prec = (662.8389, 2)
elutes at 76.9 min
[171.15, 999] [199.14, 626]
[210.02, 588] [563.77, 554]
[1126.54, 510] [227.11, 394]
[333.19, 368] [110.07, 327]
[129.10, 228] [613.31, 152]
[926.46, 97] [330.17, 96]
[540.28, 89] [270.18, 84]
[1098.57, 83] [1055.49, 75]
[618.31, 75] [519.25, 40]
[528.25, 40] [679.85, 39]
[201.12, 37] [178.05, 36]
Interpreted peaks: 171.15 a2, 199.14 b2, 563.77 y10++, 1126.54 y10, 227.11 y2, 110.07 immonium H, 613.31 y11++, 926.46 y8, 540.28 y5, 270.18 b3, 1098.57 b10, 1055.49 y9, 618.31 b11++, 519.25 y9-H2O++, 528.25 y9++
Proposed peptides:
1. VVAEEEKALEHA (very high, 99%)
Modified residues: none; Formula: C57H93N15O21; Precursor error: -2.9 ppm; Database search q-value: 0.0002; Protein: Transcriptional regulator, LysR family (PP_2436, Q88K55); Residues: 297-308; Organism: Pseudomonas putida; Order not fixed by the main ion series: E5-K7, A8-E10

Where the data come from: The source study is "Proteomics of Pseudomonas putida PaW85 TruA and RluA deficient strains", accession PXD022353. The biological source of the sample is Pseudomonas putida KT2440. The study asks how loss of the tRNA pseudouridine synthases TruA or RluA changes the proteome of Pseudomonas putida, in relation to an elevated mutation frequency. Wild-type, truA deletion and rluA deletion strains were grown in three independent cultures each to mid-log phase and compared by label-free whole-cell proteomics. Protease used: trypsin. Measurements were performed with LTQ Orbitrap XL as the instrument.